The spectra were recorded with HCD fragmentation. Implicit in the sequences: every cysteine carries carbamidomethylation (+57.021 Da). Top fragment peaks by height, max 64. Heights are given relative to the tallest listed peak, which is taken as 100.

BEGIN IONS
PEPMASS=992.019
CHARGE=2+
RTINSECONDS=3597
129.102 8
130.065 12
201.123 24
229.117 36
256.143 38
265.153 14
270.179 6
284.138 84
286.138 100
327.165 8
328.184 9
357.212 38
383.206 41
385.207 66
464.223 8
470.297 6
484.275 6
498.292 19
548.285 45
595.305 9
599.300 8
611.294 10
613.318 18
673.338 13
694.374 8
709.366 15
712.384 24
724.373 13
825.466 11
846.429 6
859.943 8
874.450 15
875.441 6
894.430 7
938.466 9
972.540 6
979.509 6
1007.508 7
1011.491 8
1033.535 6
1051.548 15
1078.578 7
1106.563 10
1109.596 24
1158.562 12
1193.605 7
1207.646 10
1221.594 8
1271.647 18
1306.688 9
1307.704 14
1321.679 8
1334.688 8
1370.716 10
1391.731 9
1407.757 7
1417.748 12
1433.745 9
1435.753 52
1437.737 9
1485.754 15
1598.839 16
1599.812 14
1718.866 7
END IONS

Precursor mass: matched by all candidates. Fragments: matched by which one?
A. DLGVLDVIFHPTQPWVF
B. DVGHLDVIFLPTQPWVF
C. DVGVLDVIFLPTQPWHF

A (DLGVLDVIFHPTQPWVF). Matched b and y ions per candidate: 22 for A, 8 for B and 2 for C.

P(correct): 0.99
Fragment matches: 201.12 = a2; 229.12 = b2; 256.14 = int PW-CO; 265.15 = y2; 270.18 = int LGV; 284.14 = int PW; 286.14 = b3; 327.17 = int PTQ; 328.18 = int VLD; 357.21 = a4; 383.21 = int PWV; 385.21 = b4; 464.22 = int HPTQ; 470.30 = a5; 498.29 = b5; 548.29 = y4; 595.31 = b6-H2O; 613.32 = b6; 694.37 = b7-H2O; 709.37 = b13-H2O++; 712.38 = b7; 825.47 = b8; 859.94 = b15++; 874.45 = y7; 972.54 = b9; 1011.49 = y8; 1109.60 = b10; 1158.56 = y9; 1271.65 = y10; 1307.70 = b12; 1370.72 = y11; 1407.76 = a13; 1417.75 = b13-H2O; 1435.75 = b13; 1485.75 = y12; 1598.84 = y13; 1718.87 = b15